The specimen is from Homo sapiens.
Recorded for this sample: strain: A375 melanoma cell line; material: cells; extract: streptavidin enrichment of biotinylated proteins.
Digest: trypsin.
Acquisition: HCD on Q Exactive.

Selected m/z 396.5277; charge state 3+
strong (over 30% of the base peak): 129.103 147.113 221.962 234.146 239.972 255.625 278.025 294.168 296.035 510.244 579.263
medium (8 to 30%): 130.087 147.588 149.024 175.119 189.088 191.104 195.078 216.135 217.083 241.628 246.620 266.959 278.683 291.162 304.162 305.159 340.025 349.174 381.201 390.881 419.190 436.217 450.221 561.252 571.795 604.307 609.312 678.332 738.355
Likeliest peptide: RHSEVETDSK
Assignment confidence: firm, 99%
Elemental formula: C47H78N16O20 | Calculated mass: 1186.5578 Da | Mass error: +2.9 ppm | Intensity explained: 56% | Bond coverage: 8 of 9 | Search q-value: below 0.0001 | Species: Homo sapiens | Neutral mass: 1186.561 Da
Labelled peaks: y1-H2O at 129.10, y1-NH3 at 130.09, y1 at 147.11, b2^2 at 147.59, int SE-CO at 189.09, b3^2 at 191.10, y2-H2O at 216.14, int SE at 217.08, y2 at 234.15, b4-H2O^2 at 246.62, b4^2 at 255.63, b2 at 294.17, b5^2 at 305.16, y3 at 349.17, b3 at 381.20, y4 at 450.22, b4 at 510.24, y5-H2O at 561.25, y5 at 579.26, b5 at 609.31, y6 at 678.33, b6 at 738.36